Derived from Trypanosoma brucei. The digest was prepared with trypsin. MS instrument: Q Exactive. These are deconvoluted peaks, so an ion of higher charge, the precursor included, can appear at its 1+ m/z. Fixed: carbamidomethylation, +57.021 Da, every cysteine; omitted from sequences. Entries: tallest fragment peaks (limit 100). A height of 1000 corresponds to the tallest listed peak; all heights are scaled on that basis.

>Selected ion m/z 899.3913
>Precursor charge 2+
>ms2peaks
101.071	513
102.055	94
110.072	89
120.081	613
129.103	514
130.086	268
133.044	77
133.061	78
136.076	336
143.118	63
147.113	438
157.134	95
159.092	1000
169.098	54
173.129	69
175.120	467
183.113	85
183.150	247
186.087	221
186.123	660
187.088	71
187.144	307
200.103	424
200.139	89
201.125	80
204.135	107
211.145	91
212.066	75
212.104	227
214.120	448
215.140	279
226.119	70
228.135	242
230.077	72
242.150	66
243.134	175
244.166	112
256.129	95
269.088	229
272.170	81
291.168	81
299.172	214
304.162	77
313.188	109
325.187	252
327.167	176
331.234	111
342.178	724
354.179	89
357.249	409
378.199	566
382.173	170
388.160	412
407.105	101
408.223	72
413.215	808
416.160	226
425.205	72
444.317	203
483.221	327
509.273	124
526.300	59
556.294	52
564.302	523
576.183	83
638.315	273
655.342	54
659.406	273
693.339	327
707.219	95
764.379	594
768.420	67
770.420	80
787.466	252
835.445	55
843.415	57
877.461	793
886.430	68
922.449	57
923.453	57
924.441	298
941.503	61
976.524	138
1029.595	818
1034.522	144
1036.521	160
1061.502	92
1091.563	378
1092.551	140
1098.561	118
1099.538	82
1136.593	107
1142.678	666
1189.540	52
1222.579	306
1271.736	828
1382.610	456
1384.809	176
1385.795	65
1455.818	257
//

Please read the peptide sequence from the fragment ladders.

The precursor appears at m/z 899.3913 with charge 2+; its neutral mass is 1796.768 Da.

The y ions, taken from the C-terminus, build up from water plus a proton (19.018):
y1 147.113: +128.095 = K
y2 204.135: +57.022 = G
y3 291.168: +87.033 = S
y4 378.199: +87.031 = S
y6 564.302: +186.103 = a mass that would fit S + V
y7 693.339: +129.037 = E
y8 764.379: +71.040 = A
y9 877.461: +113.082 = L/I
y10 976.524: +99.063 = V
y11 1091.563: +115.039 = D
What is left from the last y ion to MH+: 706.21 = unidentified residues

b series, read from the N-terminus, beginning at a proton (1.007):
b? 230.077: +229.070 = a mass that would fit D + N
b? 416.160: +186.083 = W
b? 576.183: +160.023 = C(+57.02)
b? 707.219: +131.036 = M

These singly charged ions give only part of the sequence: <229.070>WCMDVLAE<186.103>SSGK. Leu and Ile weigh the same, so both are written L.

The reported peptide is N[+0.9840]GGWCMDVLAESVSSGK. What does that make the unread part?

The gap of 229.070 is N[+0.9840]GG, calculated 229.070.
The gap of 186.103 is SV, calculated 186.100.
The peptide's calculated mass is 1796.771 Da.

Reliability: very likely
Peak identities: y1 147.113 | y2 204.135 | y3 291.168 | y4 378.199 | y6 564.302 | y7 693.339 | y8 764.379 | y9 877.461 | y10 976.524 | y11 1091.563 | y12 1222.579 | y13 1382.610 | b3 230.077 | b4 416.160 | b5 576.183 | b6 707.219 | y1-18 129.103 | y1-17 130.086 | y2-18 186.123 | b3-18 212.066 | a4 388.160 | internal CMD 407.105 | immonium E 102.055 | immonium C(cam) 133.044 | immonium W 159.092